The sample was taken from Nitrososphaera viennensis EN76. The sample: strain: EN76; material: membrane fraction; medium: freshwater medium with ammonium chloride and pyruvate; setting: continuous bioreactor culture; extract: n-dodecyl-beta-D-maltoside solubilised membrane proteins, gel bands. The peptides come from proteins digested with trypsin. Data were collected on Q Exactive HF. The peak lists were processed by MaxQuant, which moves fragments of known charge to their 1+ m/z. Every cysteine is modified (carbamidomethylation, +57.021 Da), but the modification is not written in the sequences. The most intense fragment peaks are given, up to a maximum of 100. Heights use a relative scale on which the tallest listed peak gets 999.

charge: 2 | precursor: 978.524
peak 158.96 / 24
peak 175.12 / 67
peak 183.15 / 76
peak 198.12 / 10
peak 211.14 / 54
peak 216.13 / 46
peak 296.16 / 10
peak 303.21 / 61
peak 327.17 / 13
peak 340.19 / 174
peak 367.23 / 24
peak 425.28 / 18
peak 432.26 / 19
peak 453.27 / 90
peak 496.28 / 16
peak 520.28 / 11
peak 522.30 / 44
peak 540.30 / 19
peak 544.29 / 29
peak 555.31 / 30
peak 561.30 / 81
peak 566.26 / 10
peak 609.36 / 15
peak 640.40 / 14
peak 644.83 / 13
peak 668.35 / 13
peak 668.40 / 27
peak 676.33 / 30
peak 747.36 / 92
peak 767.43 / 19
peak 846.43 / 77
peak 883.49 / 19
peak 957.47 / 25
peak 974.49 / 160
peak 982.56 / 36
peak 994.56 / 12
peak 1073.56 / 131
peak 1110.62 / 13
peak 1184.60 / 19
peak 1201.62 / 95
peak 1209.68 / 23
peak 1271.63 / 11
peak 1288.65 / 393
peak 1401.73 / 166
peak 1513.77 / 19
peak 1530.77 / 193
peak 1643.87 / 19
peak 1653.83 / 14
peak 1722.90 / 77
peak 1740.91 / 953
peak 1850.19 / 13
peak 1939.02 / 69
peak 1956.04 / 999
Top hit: SKPIEISQVQVADEEKR [very high]
Modified residues: none | Calculated mass: 1955.0324 Da | Share of listed intensity explained: 93% | Backbone bonds with an ion: 15 of 16 | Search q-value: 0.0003
Fragment matches:
  175.12 y1
  183.15 internal-PI-CO
  198.12 b2-H2O
  211.14 internal-PI
  216.13 b2
  296.16 b3-NH3
  303.21 y2
  340.19 internal-PIE
  432.26 y3
  453.27 internal-PIEI
  540.30 internal-PIEIS
  555.31 b5
  561.30 y4
  640.40 a6
  644.83 y11(2+)
  668.40 b6
  676.33 y5
  747.36 y6
  846.43 y7
  883.49 b8
  957.47 y8-NH3
  974.49 y8
  982.56 b9
  1073.56 y9
  1110.62 b10
  1184.60 y10-NH3
  1201.62 y10
  1209.68 b11
  1271.63 y11-NH3
  1288.65 y11
  1401.73 y12
  1530.77 y13
  1643.87 y14
  1653.83 b15
  1722.90 y15-H2O
  1740.91 y15
  1956.04 p